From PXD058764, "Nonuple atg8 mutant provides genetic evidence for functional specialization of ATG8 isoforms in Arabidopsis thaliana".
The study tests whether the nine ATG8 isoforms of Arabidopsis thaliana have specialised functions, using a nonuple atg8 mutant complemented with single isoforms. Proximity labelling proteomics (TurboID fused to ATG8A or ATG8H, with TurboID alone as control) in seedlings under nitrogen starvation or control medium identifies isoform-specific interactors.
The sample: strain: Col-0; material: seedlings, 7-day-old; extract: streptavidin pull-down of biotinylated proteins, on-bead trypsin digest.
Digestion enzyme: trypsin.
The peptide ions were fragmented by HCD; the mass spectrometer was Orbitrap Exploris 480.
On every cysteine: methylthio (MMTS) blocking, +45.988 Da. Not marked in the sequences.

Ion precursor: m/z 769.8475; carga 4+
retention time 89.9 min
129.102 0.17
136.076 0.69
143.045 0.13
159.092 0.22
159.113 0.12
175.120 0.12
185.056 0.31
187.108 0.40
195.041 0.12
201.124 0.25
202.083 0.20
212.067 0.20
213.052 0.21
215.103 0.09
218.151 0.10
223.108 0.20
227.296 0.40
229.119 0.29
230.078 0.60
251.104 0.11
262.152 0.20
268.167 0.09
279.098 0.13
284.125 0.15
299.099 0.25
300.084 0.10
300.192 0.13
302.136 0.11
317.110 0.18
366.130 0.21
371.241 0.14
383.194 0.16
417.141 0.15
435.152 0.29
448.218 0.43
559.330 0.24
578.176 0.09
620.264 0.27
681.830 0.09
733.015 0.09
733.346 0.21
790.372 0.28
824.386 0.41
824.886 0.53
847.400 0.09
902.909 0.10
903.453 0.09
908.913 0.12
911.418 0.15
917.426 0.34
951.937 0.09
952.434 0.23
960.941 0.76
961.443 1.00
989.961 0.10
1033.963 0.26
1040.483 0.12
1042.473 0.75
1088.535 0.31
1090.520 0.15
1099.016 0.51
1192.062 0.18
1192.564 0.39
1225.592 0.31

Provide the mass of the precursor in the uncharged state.
The expression (m/z − 1.00728) × 4 evaluates to 3075.361 Da.

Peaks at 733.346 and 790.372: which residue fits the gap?
A residue mass of 57.021, that of glycine (G), matches the observed gap of 57.026.

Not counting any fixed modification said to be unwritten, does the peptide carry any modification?
No.

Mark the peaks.
175.120: y1
262.152: y2
448.218: y4
620.264: y6
733.346: y7
790.372: y8
903.453: y9
1088.535: y11
1225.592: y12
681.830: y13++
824.386: y16++
917.426: y17++
960.941: y18++
1042.473: y19++
1099.016: y20++
733.015: y20+++
1192.062: y22++
230.078: b2
317.110: b3
908.913: y17-NH3++
951.937: y18-H2O++
952.434: y18-NH3++
1033.963: y19-NH3++
212.067: b2-H2O
213.052: b2-NH3
299.099: b3-H2O
300.084: b3-NH3
578.176: b5-NH3
202.083: a2
159.113: int(VS-CO)
187.108: int(VS)
215.103: int(DV)
223.108: int(SY-CO)
251.104: int(SY)
279.098: int(YD)
284.125: int(DVS-H2O)
300.192: int(SVL)
302.136: int(DVS)
366.130: int(SYD)
136.076: Y immonium
159.092: W immonium
824.886: y16++ iso1
961.443: y18++ iso1
1192.564: y22++ iso1

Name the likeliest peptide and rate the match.
DNSYDVSVLYSWGNNHHGQLGLGDGESR
Certainty: 99%